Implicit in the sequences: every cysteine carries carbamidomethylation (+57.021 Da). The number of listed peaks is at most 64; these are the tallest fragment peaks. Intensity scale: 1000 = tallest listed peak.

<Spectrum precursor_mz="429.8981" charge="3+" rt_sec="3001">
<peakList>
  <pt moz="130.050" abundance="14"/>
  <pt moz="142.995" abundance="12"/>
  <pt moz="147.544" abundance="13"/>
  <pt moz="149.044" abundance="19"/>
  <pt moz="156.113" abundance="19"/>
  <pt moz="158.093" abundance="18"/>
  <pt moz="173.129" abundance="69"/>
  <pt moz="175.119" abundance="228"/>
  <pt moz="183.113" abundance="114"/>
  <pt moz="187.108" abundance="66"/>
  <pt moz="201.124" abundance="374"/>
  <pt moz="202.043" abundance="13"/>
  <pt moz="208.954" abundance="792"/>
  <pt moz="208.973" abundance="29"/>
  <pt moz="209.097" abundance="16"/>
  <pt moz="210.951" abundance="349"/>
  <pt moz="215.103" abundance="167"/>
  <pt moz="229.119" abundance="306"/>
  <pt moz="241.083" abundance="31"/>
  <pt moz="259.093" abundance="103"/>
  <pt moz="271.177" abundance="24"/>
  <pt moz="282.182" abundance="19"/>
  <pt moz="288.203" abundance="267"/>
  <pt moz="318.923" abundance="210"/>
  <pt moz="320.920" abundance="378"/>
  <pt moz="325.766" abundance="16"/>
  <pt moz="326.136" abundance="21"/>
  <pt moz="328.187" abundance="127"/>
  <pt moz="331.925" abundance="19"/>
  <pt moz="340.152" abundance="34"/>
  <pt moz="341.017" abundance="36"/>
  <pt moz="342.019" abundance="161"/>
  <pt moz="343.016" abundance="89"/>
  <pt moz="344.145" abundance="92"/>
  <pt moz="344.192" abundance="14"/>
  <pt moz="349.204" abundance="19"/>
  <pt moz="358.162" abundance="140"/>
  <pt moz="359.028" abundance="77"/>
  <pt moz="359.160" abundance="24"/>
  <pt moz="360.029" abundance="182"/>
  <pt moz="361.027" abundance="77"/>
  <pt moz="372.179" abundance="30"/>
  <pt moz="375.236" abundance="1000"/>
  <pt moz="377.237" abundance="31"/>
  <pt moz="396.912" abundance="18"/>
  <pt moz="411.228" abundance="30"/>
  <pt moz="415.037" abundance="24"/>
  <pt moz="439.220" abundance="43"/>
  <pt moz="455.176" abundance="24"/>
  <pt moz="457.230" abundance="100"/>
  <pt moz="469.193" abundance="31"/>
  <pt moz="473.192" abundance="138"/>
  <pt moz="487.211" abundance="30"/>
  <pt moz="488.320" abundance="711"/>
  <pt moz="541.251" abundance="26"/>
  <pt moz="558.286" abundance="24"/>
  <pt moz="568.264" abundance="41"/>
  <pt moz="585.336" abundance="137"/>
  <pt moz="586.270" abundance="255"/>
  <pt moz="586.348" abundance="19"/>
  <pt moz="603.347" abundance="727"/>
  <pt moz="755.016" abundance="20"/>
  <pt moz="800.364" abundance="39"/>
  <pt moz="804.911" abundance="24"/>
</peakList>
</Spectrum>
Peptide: LDVEEVDLSLR 99%
Chemical formula: C55H94N14O21; Precursor mass error: +0.5 ppm; Protein's organism: Homo sapiens; Measured neutral mass: 1286.672 Da; Residues whose order the peaks leave open: L1-D2
Fragment matches: y1 = 175.119, y2 = 288.203, y3 = 375.236, y4 = 488.320, y5 = 603.347, b2 = 229.119, b3 = 328.187, b4 = 457.230, b5 = 586.270, b7 = 800.364, y1-NH3 = 158.093, y2-NH3 = 271.177, y5-H2O = 585.336, b4-H2O = 439.220, b5-H2O = 568.264, a2 = 201.124, int. DV-CO = 187.108, int. DV = 215.103, int. EE-H2O = 241.083, int. EE = 259.093, int. DVE-H2O = 326.136, int. VEE-H2O = 340.152, int. DVE = 344.145, int. VEE = 358.162, int. DVEE = 473.192

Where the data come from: Derived from Homo sapiens. Proteins were proteolysed with trypsin. Fragmentation: HCD.